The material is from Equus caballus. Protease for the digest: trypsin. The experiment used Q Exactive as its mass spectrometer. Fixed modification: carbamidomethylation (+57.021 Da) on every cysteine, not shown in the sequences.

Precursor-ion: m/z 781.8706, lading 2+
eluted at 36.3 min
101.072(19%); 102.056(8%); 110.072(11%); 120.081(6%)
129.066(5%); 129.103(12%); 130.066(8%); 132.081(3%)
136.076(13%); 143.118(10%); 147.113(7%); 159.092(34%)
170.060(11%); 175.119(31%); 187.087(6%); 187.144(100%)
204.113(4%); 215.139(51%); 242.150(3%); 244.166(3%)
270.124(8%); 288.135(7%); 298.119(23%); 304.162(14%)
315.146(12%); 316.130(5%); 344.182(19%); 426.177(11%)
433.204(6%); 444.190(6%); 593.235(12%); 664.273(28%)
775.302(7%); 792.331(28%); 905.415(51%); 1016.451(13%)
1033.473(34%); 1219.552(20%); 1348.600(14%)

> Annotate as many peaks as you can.
175.119 (y1) | 304.162 (y2) | 433.204 (y3) | 593.235 (y4) | 664.273 (y5) | 792.331 (y6) | 905.415 (y7) | 1033.473 (y8) | 1219.552 (y9) | 1348.600 (y10) | 215.139 (b2) | 344.182 (b3) | 775.302 (y6-NH3) | 1016.451 (y8-NH3) | 187.144 (a2) | 242.150 (internal QL) | 288.135 (internal EW-CO) | 298.119 (internal EW-H2O) | 315.146 (internal WQ) | 316.130 (internal EW) | 426.177 (internal EWQ-H2O) | 444.190 (internal EWQ) | 101.072 (immonium Q) | 102.056 (immonium E) | 159.092 (immonium W)

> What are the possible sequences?
* TLEWQLQACEER (99%)